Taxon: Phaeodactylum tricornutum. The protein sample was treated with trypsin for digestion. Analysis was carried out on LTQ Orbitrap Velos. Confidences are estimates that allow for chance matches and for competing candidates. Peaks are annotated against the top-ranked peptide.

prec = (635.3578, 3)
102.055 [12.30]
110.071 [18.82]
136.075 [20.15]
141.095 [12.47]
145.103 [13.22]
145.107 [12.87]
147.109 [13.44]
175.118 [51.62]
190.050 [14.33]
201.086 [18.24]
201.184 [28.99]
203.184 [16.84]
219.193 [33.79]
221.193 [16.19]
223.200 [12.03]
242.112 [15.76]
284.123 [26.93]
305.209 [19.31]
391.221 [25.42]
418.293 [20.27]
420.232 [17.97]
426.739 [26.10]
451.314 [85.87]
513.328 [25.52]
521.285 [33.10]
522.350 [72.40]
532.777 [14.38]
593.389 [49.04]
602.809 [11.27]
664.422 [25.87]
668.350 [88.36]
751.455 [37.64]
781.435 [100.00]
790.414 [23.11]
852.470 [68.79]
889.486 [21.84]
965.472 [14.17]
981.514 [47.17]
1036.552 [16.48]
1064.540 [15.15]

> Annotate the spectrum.
451.314: y1 +K[+304.2054]
522.350: y2 +A
593.389: y3 +A
664.422: y4 +A
751.455: y5 +S
420.232: b1 +[+304.2054]-D
521.285: b2 +T
668.350: b3 +F
781.435: b4 +L
852.470: b5 +A
981.514: b6 +E
1064.540: b7-H2O
201.086: internal-AE
102.055: Imm-E
305.209: intact tag

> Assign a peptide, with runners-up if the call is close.
[+304.2054]-DTFLAETASAAAK[+304.2054]
Match confidence: 99%

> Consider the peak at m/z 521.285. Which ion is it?
The peak at m/z 521.285 belongs to b2, i.e. the first 2 residues (DT), charge 1+.

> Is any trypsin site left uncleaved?
No.

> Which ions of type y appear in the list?
y1, y2, y3, y4 and y5.

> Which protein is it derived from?
Uncharacterized protein (PHATRDRAFT_47648, B7G4E3), residues 258 to 270.